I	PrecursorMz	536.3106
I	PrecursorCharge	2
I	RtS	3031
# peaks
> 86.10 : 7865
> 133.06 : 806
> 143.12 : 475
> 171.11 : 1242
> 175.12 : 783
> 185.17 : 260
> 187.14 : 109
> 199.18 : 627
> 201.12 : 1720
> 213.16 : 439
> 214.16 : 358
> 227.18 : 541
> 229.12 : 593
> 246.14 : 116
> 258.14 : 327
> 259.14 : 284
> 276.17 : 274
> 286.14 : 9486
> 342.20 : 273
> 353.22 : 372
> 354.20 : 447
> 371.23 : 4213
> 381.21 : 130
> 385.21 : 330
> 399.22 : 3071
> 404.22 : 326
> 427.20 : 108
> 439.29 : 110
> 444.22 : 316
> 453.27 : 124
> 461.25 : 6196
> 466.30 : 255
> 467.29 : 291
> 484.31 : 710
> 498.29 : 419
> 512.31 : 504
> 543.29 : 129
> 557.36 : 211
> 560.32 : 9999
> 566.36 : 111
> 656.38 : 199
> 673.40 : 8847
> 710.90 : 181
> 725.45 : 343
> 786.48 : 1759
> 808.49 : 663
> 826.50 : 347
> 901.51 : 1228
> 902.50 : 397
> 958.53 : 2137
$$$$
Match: LGDIVIGQTR (confidence 0.99)
Mods: none | Elemental formula: C46H82N14O15 | Calculated mass: 1070.6084 Da | Precursor error: -1.6 ppm | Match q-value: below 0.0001 | Protein match: Formate--tetrahydrofolate ligase (fhs, A0A3G8M752) | Observed mass: 1070.607 Da | Residues the ladder does not order: none
Fragment ions:
  86.10 imm(L/I)
  143.12 a2
  171.11 b2
  175.12 y1
  185.17 int IV-CO
  201.12 int DI-CO
  213.16 int IV
  229.12 int DI
  258.14 a3
  259.14 y2-NH3
  276.17 y2
  286.14 b3
  371.23 a4
  381.21 b4-H2O
  385.21 int GDIV
  399.22 b4
  404.22 y3
  444.22 y4-NH3
  461.25 y4
  498.29 b5
  673.40 y6
  786.48 y7
  901.51 y8
  958.53 y9

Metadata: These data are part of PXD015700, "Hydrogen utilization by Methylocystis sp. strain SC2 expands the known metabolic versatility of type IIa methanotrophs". Sample from Methylocystis hydrogenophila. Conditions of this sample: strain: SC2; material: cells. Digest: trypsin. Run on Q Exactive.